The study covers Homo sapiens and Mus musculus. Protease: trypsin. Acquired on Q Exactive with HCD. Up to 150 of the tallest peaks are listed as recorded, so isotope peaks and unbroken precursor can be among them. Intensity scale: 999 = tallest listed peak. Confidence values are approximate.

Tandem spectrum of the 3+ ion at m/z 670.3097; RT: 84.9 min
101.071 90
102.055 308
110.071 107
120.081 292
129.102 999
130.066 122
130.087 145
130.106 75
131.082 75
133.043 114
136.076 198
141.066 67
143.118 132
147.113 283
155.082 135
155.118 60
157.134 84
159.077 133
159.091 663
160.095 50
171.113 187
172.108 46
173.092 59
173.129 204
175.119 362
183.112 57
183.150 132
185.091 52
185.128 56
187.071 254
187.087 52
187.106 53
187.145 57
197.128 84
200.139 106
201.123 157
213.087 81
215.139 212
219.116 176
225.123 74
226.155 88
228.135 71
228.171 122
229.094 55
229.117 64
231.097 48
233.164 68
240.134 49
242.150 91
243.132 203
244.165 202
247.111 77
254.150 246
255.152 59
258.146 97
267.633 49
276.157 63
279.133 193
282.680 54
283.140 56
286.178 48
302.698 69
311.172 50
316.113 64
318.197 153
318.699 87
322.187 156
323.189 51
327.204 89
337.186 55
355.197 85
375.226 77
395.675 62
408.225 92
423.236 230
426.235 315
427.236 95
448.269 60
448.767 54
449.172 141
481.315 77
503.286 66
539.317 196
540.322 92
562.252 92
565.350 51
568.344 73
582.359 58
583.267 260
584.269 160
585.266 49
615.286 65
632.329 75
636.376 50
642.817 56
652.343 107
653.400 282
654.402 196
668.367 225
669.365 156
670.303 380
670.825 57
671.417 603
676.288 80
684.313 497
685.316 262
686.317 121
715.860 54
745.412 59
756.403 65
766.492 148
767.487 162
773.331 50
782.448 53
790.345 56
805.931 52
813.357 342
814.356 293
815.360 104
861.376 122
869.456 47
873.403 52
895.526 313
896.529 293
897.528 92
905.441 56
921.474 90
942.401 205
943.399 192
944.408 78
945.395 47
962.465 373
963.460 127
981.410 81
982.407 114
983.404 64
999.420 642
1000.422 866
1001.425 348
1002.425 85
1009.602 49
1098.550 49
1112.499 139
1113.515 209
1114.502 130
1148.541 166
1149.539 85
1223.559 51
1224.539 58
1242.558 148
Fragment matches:
y1 +K 147.113
y2 +E 276.157
y3 +V 375.226
y4 +Q 503.286
y5 +E 632.329
y6 +L 745.412
y7 +C[Carbamidomethyl] 905.441
y8 +G 962.465
y9 +W 1148.541
b2 +M[Oxidation]V 247.111
b4 +SD 449.172
b5 +I 562.252
b6 +N 676.288
b7 +N 790.345
b8 +A 861.376
y1-H2O 129.102
y1-NH3 130.087
y2-H2O 258.146
y2-NH3²⁺ 130.066
y15-NH3²⁺ 873.403
b2-CH4SO 183.112
b7-NH3 773.331
a2 219.116
imm Q 101.071
imm E 102.055
imm C(cam) 133.043
imm W 159.091
y1-H2O M+1 130.106
imm W M+1 160.095
y8 M+1 963.460
y9 M+1 1149.539
Leading candidate: M[Oxidation]VSDINNAWGC[Carbamidomethyl]LEQVEK (confident)
Modifications: oxidation on M1 and carbamidomethylation on C11
Molecular formula: C84H133N23O30S2
Precursor mass error: +2.1 ppm
Intensity explained: 23%
Backbone bonds with an ion: 14 of 16
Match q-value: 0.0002
Protein: Alpha-actinin-1 (ACTN1, P12814)
Location: 360-376
Species: Homo sapiens
Order not fixed by the main ion series: M1-V2, S3-D4
Looks chimeric with: KVPGVTAIELGEETC[Carbamidomethyl]TFR, charge 3, m/z 669.68; its peaks: y1 175.119, b2 228.171, y2 322.187, y3 423.236, b5 481.315, b6 582.359, y4 583.267, b7 653.400, y5 684.313, y6 813.357, b9 895.526, y7 942.401, y8 999.420